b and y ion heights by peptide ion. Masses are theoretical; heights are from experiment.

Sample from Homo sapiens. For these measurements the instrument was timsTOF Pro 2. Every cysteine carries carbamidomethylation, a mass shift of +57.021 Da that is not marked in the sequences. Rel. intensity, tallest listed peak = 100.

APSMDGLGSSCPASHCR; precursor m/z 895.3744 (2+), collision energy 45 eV
472.209, 71 "y3"
502.197, 76 "b5"
630.278, 65 "y5"
727.330, 65 "y6"
887.361, 36 "y7"
1118.447, 100 "y10"
1615.630, 7 "b16"

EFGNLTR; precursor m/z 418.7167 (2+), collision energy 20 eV
276.167, 47 "y2"
334.140, 59 "b3"
389.251, 67 "y3"
503.294, 52 "y4"
560.315, 100 "y5"
707.383, 31 "y6"

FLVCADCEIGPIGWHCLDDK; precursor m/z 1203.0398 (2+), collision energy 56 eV
360.228, 100 "b3"
490.251, 69 "y4"
591.296, 74 "b5"
650.281, 41 "y5"
706.323, 41 "b6"
787.340, 60 "y6"
866.354, 27 "b7"
973.420, 58 "y7"
1030.441, 37 "y8"
1143.525, 98 "y9"
1240.578, 42 "y10"
1297.599, 47 "y11"
1410.683, 64 "y12"

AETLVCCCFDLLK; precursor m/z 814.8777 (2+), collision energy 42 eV
302.135, 42 "b3"
415.219, 19 "b4"
488.308, 61 "y4"
514.287, 100 "b5"
635.376, 34 "y5"
674.318, 24 "b6"
795.407, 27 "y6"
955.438, 20 "y7"
1115.468, 28 "y8"
1214.537, 34 "y9"
1428.668, 16 "y11"

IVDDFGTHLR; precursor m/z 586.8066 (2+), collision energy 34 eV
425.262, 59 "y3"
443.214, 85 "b4"
526.310, 100 "y4"
583.331, 82 "y5"
647.304, 26 "b6"
730.399, 48 "y6"
845.426, 76 "y7"
960.453, 57 "y8"
1059.522, 55 "y9"

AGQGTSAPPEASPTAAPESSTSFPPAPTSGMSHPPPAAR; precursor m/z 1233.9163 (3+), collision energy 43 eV
314.146, 52 "b4"
608.352, 38 "y6"
785.893, 100 "y16²⁺"
967.448, 43 "b11"
1153.547, 50 "y23²⁺"

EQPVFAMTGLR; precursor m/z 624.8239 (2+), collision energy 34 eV
345.224, 41 "y3"
446.272, 27 "y4"
577.313, 28 "y5"
648.350, 49 "y6"
795.418, 98 "y7"
894.487, 10 "y8"
991.539, 100 "y9"

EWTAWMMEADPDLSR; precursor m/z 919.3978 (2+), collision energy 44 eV
488.214, 76 "b4"
587.315, 90 "y5"
674.293, 85 "b5"
702.342, 100 "y6"
773.379, 81 "y7"
805.334, 64 "b6"
902.421, 42 "y8"
1033.462, 68 "y9"
1164.502, 81 "y10"
1251.481, 68 "b10"
1350.582, 41 "y11"
1421.619, 59 "y12"